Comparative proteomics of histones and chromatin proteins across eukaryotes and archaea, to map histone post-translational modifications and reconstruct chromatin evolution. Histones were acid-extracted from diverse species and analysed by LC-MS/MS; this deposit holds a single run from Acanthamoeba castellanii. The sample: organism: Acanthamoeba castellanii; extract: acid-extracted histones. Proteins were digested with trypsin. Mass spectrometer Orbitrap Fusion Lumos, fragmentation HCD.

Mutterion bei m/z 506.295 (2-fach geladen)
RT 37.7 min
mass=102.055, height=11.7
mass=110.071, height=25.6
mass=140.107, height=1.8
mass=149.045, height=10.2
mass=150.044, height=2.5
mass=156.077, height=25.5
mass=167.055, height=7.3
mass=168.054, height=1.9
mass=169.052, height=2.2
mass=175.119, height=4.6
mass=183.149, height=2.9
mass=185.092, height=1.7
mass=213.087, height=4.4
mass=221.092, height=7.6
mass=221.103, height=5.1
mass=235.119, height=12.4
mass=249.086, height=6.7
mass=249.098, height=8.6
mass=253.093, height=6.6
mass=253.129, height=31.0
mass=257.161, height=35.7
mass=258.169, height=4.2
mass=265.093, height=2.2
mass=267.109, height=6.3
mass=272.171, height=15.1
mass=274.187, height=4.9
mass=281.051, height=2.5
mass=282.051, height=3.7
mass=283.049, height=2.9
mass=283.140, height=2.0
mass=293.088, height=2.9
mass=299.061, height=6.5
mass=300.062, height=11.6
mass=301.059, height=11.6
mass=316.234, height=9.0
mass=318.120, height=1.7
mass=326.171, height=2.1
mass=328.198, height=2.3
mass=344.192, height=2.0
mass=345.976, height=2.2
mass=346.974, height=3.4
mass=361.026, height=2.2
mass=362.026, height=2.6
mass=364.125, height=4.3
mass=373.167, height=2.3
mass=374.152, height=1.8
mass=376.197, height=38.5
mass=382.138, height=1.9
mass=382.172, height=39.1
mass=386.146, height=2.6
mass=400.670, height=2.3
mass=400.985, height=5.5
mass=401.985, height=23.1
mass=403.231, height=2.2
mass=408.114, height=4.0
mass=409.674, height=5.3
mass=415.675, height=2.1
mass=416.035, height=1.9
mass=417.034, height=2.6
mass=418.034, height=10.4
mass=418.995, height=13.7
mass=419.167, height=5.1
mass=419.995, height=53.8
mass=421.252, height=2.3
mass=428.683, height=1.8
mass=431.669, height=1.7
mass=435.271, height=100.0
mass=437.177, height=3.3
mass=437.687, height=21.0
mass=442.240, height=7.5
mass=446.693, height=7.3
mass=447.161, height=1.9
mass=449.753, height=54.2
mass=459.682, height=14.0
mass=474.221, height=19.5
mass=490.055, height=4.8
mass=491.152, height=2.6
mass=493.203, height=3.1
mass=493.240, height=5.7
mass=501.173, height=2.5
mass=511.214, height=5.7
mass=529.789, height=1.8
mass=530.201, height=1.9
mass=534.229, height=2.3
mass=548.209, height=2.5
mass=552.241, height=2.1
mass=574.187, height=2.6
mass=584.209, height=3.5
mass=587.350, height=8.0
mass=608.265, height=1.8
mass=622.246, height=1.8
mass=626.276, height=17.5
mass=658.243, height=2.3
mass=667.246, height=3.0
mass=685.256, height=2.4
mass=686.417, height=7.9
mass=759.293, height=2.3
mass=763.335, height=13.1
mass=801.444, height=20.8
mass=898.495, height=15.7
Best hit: LPDVK(+56.03)EVR
ID confidence: good
Mods: propionylation on K5; Cleavages seen: 7 of 7; Protein match: Putative transcriptional regulator, AsnC family (NVIE_029540, A0A060HW21); Protein positions: 25-32; Measured neutral mass: 1010.575 Da; Order taken from the database: none
Ions assigned:
y7^2	449.753
y2-17	257.161
y6	801.444
y7	898.495
Imm-E	102.055
y4	587.350
y5	686.417
y2	274.187
y1	175.119
a2	183.149
y3	403.231
b3	326.171